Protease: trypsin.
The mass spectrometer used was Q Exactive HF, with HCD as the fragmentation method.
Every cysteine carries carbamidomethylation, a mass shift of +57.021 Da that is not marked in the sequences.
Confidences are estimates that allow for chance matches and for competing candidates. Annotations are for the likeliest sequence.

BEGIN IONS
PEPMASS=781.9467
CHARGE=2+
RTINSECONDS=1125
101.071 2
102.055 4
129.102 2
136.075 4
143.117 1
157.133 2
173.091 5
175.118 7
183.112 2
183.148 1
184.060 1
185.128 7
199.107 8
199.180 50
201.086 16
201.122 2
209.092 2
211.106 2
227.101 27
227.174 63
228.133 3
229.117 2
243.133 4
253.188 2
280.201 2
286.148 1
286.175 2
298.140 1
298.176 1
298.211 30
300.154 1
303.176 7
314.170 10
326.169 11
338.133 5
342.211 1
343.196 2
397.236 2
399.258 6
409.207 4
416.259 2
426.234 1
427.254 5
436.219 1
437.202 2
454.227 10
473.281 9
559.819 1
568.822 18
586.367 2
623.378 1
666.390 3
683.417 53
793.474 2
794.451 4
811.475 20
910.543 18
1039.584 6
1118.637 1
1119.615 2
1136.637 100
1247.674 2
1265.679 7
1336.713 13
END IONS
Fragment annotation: 175.118 -> y1 +R | 303.176 -> y3 +GA | 416.259 -> y4 +L | 473.281 -> y5 +G | 586.367 -> y6 +I | 683.417 -> y7 +P | 342.211 -> y7^2 | 811.475 -> y8 +Q | 910.543 -> y9 +V | 1039.584 -> y10 +E | 1136.637 -> y11 +P | 568.822 -> y11^2 | 1265.679 -> y12 +E | 1336.713 -> y13 +A | 227.174 -> b2 +LL | 298.211 -> b3 +A | 427.254 -> b4 +E | 286.148 -> y3-NH3 | 666.390 -> y7-NH3 | 794.451 -> y8-NH3 | 1119.615 -> y11-NH3 | 559.819 -> y11-H2O^2 | 1247.674 -> y12-H2O | 280.201 -> b3-H2O | 199.180 -> a2 | 399.258 -> a4 | 157.133 -> int(LA-CO) | 173.091 -> int(AE-CO) | 185.128 -> int(LA) | 199.107 -> int(EP-CO) | 201.086 -> int(AE) | 201.122 -> int(EV-CO) | 209.092 -> int(EP-H2O) | 211.106 -> int(EV-H2O) | 227.101 -> int(EP) | 228.133 -> int(VQ) | 229.117 -> int(EV) | 298.140 -> int(AEP) | 314.170 -> int(LAE) | 326.169 -> int(PEV) | 454.227 -> int(PEVQ) | 101.071 -> immonium Q | 102.055 -> immonium E
Possible sequences:
  LLAEPEVQPIGLGAR 0.99
Backbone bonds with an ion: 12 of 14 | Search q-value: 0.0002 | Order not fixed by the main ion series: G13-A14